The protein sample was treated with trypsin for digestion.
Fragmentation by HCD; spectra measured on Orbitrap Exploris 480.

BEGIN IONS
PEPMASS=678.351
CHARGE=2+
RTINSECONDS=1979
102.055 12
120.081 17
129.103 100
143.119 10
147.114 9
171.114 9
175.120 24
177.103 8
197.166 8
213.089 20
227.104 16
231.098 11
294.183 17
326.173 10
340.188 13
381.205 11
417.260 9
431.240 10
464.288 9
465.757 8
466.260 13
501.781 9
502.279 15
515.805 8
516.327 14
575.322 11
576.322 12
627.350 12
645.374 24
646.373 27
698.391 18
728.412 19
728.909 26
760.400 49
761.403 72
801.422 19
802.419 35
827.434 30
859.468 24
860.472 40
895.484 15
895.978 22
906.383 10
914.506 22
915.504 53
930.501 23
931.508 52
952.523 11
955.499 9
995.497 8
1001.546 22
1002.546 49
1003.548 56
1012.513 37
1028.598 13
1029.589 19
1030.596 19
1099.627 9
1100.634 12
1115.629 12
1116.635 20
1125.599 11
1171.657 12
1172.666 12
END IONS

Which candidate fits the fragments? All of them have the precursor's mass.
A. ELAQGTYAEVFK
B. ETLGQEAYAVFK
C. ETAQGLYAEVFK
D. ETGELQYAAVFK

B, peptide ETLGQEAYAVFK.

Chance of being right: 99%
Assigned peaks:
m/z 147.114: y1
m/z 294.183: y2
m/z 464.288: y4
m/z 627.350: y5
m/z 698.391: y6
m/z 827.434: y7
m/z 955.499: y8
m/z 1012.513: y9
m/z 1125.599: y10
m/z 231.098: b2
m/z 129.103: y1-H2O
m/z 995.497: y9-NH3
m/z 213.089: b2-H2O
m/z 326.173: b3-H2O
m/z 102.055: a1
m/z 120.081: F immonium